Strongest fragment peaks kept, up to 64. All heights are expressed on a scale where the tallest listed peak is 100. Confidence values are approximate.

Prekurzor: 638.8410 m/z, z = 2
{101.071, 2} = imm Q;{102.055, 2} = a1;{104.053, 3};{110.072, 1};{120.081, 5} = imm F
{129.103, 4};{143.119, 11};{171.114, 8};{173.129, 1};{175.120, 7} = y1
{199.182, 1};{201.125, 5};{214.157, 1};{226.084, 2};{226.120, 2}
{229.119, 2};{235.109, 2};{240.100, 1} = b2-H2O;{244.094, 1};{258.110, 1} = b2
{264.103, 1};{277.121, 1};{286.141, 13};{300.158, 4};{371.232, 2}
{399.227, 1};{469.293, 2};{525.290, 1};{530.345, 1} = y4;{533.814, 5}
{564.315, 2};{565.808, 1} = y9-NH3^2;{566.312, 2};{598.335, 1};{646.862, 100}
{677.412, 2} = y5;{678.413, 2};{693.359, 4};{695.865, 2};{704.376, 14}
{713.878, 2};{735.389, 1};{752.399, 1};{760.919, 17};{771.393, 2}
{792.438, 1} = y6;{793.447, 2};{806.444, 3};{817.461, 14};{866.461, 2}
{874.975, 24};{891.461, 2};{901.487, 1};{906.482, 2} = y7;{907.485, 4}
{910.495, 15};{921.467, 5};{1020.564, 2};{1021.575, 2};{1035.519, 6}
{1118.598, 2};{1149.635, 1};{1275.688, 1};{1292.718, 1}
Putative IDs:
  EQINDFLNKR (confidence 0.90)
Monoisotopic mass: 1275.6571 Da
Precursor mass error: +8.1 ppm
Bonds covered: 6 of 9
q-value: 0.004
Source protein: Acetate kinase (ackA, A0A8S0Y446)
Species: Acididesulfobacillus acetoxydans
Precursor neutral mass: 1275.667 Da

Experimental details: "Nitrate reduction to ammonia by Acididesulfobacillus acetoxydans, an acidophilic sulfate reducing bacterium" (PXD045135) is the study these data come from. Biological source: Acididesulfobacillus acetoxydans. Recorded for this sample: strain: DSM 29876; material: cells; medium: anoxic basal medium with glycerol and yeast extract; time: mid-exponential phase; treatment: nitrate as electron acceptor (20 mM nitrate). The peptides come from proteins digested with trypsin. Acquisition details: instrument Orbitrap Exploris 480, fragmentation HCD.